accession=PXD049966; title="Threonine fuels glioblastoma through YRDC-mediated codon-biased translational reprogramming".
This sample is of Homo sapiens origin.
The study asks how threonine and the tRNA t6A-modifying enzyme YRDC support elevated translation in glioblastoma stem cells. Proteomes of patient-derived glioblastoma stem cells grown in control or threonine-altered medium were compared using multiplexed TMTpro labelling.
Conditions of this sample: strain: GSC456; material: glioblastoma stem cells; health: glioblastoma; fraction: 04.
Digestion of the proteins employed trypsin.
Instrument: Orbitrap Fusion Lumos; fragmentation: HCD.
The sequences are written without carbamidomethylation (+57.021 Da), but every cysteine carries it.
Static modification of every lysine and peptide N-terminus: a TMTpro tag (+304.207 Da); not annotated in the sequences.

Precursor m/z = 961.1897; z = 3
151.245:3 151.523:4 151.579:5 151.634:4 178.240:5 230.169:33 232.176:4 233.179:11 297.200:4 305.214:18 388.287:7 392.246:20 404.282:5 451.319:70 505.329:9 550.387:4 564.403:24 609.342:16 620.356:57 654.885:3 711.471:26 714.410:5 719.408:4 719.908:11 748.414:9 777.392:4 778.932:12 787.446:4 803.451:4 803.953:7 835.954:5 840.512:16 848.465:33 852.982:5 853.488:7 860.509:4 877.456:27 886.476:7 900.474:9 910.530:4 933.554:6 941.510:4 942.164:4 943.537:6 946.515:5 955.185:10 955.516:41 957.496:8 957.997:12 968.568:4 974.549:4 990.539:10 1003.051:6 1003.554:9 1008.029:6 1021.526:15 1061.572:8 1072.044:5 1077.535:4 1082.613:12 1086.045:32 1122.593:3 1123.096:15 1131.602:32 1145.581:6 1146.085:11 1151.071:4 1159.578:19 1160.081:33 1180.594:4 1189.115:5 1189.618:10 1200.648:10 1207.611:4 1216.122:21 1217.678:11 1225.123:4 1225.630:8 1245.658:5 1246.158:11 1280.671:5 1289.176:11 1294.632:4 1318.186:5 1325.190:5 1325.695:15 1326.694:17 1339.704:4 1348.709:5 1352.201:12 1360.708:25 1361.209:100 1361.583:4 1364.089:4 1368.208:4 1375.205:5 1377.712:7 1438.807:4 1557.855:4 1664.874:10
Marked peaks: y1 = 451.319; b3 = 620.356; parent-NH3^3+ = 955.516; b17^2+ 13C = 1160.081; b16^2+ = 1086.045; y16^2+ = 1131.602; b5 = 877.456; y3 = 711.471; y2 = 564.403; b18^2+ = 1216.122; b1 = 392.246; b17^2+ = 1159.578; whole tag = 305.214; y8 13C = 1326.694; y4 = 840.512; b8^2+ = 609.342; b15^2+ = 1021.526; y8 = 1325.695; y16-NH3^2+ = 1123.096; y6 = 1082.613; b11^2+ = 778.932; b14^2+ 13C = 957.997; y18^2+ 13C = 1246.158; b8 = 1217.678; b6 = 990.539; b8-NH3 = 1200.648; parent-H2O^3+ = 955.185; y17^2+ 13C = 1189.618; y11 = 1664.874; b2 = 505.329; b13^2+ = 900.474; y14^2+ 13C = 1003.554; b4 = 748.414; b14^2+ = 957.496; b7 = 1061.572; y14^2+ = 1003.051; y17^2+ = 1189.115; b12^2+ = 835.954; y13^2+ = 946.515; y18^2+ = 1245.658; b10^2+ = 714.410; y5 = 968.568; b17-NH3^2+ = 1151.071; b18-NH3^2+ = 1207.611; b16-NH3^2+ = 1077.535; y17-NH3^2+ = 1180.594; y16-H2O^2+ = 1122.593
Shortlist:
- SLDQEIARPLENENQEFLK	0.99
Modified residues: only the fixed ones
Elemental formula: C114[13C]14H207N29[15N]4O41
Calculated mass: 2880.5478 Da
Mass error: -0.2 ppm
Intensity explained: 61%
Backbone bonds with an ion: 17 of 18
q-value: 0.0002
Protein: Nestin (NES, P48681)
Position in protein: 790-808
Measured neutral mass: 2880.547 Da
Residues the ladder does not order: P9-L10